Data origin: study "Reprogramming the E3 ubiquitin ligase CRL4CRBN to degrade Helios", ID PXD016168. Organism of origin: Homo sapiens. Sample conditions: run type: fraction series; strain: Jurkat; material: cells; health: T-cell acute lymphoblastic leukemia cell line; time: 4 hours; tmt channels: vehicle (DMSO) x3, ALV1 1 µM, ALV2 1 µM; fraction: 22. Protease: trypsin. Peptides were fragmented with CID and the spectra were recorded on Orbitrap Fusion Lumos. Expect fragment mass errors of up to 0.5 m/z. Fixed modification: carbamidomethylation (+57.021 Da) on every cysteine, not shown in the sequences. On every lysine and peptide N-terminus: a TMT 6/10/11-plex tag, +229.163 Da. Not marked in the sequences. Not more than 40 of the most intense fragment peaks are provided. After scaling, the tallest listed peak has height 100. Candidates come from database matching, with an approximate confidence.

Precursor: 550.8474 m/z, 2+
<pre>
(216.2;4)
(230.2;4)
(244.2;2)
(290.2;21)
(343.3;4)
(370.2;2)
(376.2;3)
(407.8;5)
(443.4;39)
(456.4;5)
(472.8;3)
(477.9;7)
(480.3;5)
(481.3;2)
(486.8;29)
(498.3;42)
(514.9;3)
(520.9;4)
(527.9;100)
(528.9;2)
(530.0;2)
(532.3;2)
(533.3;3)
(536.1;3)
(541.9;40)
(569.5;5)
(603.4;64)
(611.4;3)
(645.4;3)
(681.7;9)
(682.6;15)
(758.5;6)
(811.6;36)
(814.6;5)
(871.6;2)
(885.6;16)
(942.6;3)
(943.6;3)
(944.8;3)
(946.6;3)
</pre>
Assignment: IILELDR (80%); IILEEVR (5%)
Different peptides fit this precursor.
Measured neutral mass: 1099.680 Da
Peak assignments for the leading candidate:
m/z 290.2: y2
m/z 343.3: b1
m/z 456.4: b2
m/z 532.3: y4
m/z 541.9: precursor-H2O²⁺
m/z 569.5: b3
m/z 645.4: y5
m/z 758.5: y6
m/z 811.6: b5